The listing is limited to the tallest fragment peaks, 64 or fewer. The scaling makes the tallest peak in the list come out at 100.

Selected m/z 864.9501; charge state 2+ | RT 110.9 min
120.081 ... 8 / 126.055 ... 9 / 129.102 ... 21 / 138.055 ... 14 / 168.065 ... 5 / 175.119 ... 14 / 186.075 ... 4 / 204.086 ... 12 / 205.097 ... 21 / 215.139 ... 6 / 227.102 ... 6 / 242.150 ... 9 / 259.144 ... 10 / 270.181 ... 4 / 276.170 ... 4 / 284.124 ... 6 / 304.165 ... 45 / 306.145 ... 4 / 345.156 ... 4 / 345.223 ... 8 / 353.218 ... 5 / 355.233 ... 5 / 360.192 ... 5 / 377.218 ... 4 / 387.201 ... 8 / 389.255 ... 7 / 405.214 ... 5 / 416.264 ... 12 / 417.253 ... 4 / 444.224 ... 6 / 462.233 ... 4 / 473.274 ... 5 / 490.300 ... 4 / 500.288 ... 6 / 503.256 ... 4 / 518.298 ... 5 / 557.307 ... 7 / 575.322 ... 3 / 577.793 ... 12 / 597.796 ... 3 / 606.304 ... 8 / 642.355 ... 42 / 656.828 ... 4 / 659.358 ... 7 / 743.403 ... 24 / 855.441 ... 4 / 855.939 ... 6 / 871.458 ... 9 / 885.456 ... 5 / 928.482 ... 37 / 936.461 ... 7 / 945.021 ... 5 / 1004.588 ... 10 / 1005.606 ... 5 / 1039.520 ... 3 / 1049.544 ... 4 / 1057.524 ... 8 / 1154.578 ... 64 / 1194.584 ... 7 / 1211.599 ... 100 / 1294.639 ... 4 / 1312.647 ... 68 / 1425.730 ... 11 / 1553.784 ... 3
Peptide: FGVLTGPEGQTPEAGLR
Match probability: 99%
Molecular formula: C76H121N21O25; Theoretical neutral mass: 1727.8842 Da; Precursor mass error: +0.8 ppm; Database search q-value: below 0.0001; Protein: AHNAK nucleoprotein (AHNAK, A0A5F7ZZ82); Location: 403-419; Stretches of unproven order: F1-G2, P12-E13, G15-L16
Interpreted peaks: y12 = 1211.599; y13 = 1312.647; y11 = 1154.578; b3 = 304.165; y6 = 642.355; y9 = 928.482; y7 = 743.403; b2 = 205.097; y1 = 175.119; y11(2+) = 577.793; y4 = 416.264; y14 = 1425.730; y8 = 871.458; y10 = 1057.524; immonium F = 120.081; y12(2+) = 606.304; y3 = 345.223; b6-H2O = 557.307; a4 = 389.255; internal PE = 227.102; internal LT = 215.139; b5-H2O = 500.288; precursor-H2O(2+) = 855.939; internal GPE = 284.124; b5 = 518.298; a3 = 276.170; internal GVL = 270.181; b4 = 417.253; y13(2+) = 656.828; a5 = 490.300; y13-H2O = 1294.639; y10-H2O = 1039.520; b6 = 575.322
Likely also present: IQLVEEELDRAQER, charge 2, m/z 864.45; its peaks: b2 = 242.150; b3 = 355.233; y4 = 503.256; y5 = 659.358; b13 = 1553.784

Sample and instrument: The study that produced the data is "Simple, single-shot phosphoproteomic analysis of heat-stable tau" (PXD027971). The study covers Macaca mulatta and Rattus norvegicus. Experimental condition: material: dorsolateral prefrontal cortex; time: 28.6 years of age; age group: aged; extract: heat-stable fraction, total lysate (unenriched). Digestion enzyme: trypsin. These spectra were measured on Q Exactive.